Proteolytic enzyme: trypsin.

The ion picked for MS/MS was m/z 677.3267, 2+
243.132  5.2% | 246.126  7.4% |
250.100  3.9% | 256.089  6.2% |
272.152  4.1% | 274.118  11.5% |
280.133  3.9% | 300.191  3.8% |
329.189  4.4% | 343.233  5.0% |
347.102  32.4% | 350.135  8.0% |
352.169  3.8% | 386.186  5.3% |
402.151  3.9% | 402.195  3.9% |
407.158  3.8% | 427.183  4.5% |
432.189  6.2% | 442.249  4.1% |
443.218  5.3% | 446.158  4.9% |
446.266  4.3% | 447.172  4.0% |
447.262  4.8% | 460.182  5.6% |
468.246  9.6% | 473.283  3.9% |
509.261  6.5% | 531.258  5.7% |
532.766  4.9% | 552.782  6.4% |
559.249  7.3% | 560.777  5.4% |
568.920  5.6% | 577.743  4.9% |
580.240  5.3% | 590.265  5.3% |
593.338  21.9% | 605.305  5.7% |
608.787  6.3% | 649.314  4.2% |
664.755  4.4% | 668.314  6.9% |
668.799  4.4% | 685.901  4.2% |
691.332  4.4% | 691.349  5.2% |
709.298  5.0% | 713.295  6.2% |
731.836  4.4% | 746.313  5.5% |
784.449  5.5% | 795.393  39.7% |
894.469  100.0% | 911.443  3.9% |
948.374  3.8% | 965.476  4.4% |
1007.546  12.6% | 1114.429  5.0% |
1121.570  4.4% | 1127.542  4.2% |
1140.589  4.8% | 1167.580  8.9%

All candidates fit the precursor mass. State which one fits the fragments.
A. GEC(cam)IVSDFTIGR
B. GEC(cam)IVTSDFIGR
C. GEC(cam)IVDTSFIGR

The peptide is GEC(cam)IVSDFTIGR (A).

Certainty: high, 99%
Interpreted peaks:
246.126  internal C(cam)I-CO
274.118  internal C(cam)I
300.191  internal IVS
347.102  b3
350.135  internal SDF
432.189  a4
446.266  y4
460.182  b4
531.258  a5
559.249  b5
593.338  y5
668.314  p-H2O 2+
668.799  p-NH3 2+
691.349  y6-NH3
795.393  y7
894.469  y8
1007.546  y9
1167.580  y10